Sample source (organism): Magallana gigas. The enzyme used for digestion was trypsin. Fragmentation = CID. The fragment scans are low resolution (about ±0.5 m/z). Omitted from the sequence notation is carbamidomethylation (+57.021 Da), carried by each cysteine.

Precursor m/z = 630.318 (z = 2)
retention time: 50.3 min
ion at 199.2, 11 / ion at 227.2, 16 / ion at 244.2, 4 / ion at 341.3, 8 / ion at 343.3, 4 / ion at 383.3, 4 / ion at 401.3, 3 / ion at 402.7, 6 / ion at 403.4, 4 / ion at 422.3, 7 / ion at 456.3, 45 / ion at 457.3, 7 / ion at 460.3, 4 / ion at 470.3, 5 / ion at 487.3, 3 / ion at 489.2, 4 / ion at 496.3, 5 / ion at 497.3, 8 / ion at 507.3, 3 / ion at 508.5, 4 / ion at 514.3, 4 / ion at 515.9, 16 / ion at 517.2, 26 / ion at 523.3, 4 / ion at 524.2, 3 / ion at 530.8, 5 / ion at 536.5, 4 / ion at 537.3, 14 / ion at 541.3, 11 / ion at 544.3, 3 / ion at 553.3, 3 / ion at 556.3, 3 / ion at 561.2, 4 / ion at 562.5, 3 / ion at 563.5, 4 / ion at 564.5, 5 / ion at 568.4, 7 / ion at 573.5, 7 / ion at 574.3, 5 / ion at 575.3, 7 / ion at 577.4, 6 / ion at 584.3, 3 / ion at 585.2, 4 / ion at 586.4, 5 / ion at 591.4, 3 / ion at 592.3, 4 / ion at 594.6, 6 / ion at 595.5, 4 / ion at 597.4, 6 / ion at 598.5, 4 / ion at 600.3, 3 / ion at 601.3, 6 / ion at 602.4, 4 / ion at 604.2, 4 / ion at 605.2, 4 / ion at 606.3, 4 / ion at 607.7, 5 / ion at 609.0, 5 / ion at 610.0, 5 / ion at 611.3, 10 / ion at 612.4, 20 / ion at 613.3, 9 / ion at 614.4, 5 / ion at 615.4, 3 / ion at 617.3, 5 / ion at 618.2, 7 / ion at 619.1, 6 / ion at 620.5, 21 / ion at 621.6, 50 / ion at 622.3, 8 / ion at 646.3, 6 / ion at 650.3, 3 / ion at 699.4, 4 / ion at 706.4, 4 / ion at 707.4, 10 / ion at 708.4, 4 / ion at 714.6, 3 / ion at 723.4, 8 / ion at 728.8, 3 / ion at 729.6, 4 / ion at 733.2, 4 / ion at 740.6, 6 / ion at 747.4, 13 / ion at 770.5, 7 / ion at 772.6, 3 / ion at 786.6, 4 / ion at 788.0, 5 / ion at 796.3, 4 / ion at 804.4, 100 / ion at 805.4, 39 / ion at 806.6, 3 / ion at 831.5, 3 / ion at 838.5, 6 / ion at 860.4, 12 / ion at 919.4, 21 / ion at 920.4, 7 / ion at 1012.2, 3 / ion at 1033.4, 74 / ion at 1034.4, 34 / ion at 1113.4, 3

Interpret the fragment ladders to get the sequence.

Given a precursor m/z of 630.318 and a charge of 2+, the neutral mass equals 1258.621 Da.

Series: y; read from: C-terminus; start: water plus a proton (19.018):
y(n) 537.3: +518.3 = an unassigned stretch
y(n) 650.3: +113.0 = L/I
y(n) 707.4: +57.1 = G
y(n) 804.4: +97.0 = P
y(n) 919.4: +115.0 = D
y(n) 1033.4: +114.0 = N
From: last y ion; to: whole peptide (MH+); difference: 226.2 = tentatively E + P, or L/I + L/I, order unknown

b series, N-terminal residue first, counted from a proton (1.007):
b2 227.2: +226.2 = tentatively E + P, or L/I + L/I, order unknown
b3 341.3: +114.1 = N
b4 456.3: +115.0 = D
b5 553.3: +97.0 = P
b7 723.4: +170.1 = tentatively A + V, or G + L/I, order unknown
The whole peptide (MH+ - H2O) lies 518.2 above the last b ion, matching an unassigned stretch

So far the sequence reads <gap 226.2>NDPGL<gap 518.3>, with masses in place of the unread parts. L = Leu or Ile.

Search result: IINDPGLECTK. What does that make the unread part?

II accounts for the 226.2 gap (calc. 226.168).
EC[+57.0215]TK accounts for the 518.3 gap (calc. 518.216).
Whole peptide: calculated 1258.623 Da, measured 1258.621.

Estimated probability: 0.99
Ion assignments:
199.2: a2
227.2: b2
341.3: b3
456.3: b4
457.3: b4 isotope
517.2: y9^2+
537.3: y4
553.3: b5
592.3: b6-18
621.6: precursor-18^2+
650.3: y5
706.4: b7-17
707.4: y6
708.4: y6 isotope
723.4: b7
804.4: y7
805.4: y7 isotope
919.4: y8
920.4: y8 isotope
1033.4: y9
1034.4: y9 isotope